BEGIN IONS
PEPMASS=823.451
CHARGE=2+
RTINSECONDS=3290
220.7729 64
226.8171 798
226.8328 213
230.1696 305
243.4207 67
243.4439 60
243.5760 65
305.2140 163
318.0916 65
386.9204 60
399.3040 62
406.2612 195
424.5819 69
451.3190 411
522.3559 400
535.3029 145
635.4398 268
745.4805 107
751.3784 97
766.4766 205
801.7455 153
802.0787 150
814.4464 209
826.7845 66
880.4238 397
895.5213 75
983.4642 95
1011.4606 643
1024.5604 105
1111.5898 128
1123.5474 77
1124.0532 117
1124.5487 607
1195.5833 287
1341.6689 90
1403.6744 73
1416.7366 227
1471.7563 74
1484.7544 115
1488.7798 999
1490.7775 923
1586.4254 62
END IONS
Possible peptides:
  [+304.2071]-TESEEMLAK[+304.2071], probability 99%
Modifications: a TMTpro tag on the N-terminus and a TMTpro tag on K9
Elemental formula: C58[13C]14H122N12[15N]4O24S
Matched intensity: 47%
Bonds covered: 8 of 8
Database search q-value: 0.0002
Precursor neutral mass: 1644.887 Da
Residues the ladder does not order: none
Fragment matches: {"451.3190": "y1", "522.3559": "y2", "635.4398": "y3", "766.4766": "y4", "895.5213": "y5", "1024.5604": "y6", "1111.5898": "y7", "406.2612": "b1", "535.3029": "b2", "751.3784": "b4", "880.4238": "b5", "1011.4606": "b6", "1124.5487": "b7", "1195.5833": "b8", "983.4642": "a6", "814.4464": "prec-H2O++", "305.2140": "whole tag"}

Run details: Digestion of the proteins employed trypsin. Mass spectrometer: Orbitrap Fusion Lumos.